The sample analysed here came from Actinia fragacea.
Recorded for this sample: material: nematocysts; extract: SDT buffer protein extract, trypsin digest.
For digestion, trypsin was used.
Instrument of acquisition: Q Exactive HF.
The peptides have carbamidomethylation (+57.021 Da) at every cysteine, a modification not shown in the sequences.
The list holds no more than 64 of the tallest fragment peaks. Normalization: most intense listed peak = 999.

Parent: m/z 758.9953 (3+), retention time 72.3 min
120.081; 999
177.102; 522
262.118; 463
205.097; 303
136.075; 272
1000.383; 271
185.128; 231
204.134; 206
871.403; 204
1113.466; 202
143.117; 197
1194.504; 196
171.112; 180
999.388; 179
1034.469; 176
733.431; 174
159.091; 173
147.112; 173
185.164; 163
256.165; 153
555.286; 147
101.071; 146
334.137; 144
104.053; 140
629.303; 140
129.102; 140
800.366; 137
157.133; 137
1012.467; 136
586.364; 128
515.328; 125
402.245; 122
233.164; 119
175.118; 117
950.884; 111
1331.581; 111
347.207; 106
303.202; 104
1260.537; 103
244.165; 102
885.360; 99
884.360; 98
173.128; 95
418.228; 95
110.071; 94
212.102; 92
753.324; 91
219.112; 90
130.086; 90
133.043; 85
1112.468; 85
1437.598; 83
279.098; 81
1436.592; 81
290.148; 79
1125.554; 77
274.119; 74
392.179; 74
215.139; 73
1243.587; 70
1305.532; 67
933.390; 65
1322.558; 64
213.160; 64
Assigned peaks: y1 +K (147.112), y2 +G (204.134), y3 +V (303.202), y4 +D (418.228), y5 +H (555.286), y7 +NM (800.366), y8 +A (871.403), y9 +Y (1034.469), y10 +C (1194.504), y11 +Q (1322.558), y12 +N (1436.592), y16++ (950.884), b2 +GF (205.097), b3 +G (262.118), y1-H2O (129.102), y1-NH3 (130.086), y7-NH3++ (392.179), y11-NH3 (1305.532), a2 (177.102), precursor-NH3+++ (753.324), internal-GL-CO (143.117), internal-LA-CO (157.133), internal-GL (171.112), internal-LA (185.128), internal-ADF (334.137), Imm-Q (101.071), Imm-M (104.053), Imm-H (110.071), Imm-F (120.081), Imm-C(cam) (133.043), Imm-Y (136.075), y12 iso1 (1437.598)
Hits:
1. GFGLADFMNQCYANMHDVGK, 0.99
Molecular formula: C98H143N27O30S3 | Precursor mass error: -0.7 ppm | Intensity explained: 62% | Bonds covered: 14 of 19 | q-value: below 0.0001 | Protein: 2-oxoisovalerate dehydrogenase subunit alpha (LOC116306359, A0A6P8IXV6) | Position in protein: 166-185 | Measured neutral mass: 2273.964 Da | Order taken from the database: G1-F2, A5-M8, N14-M15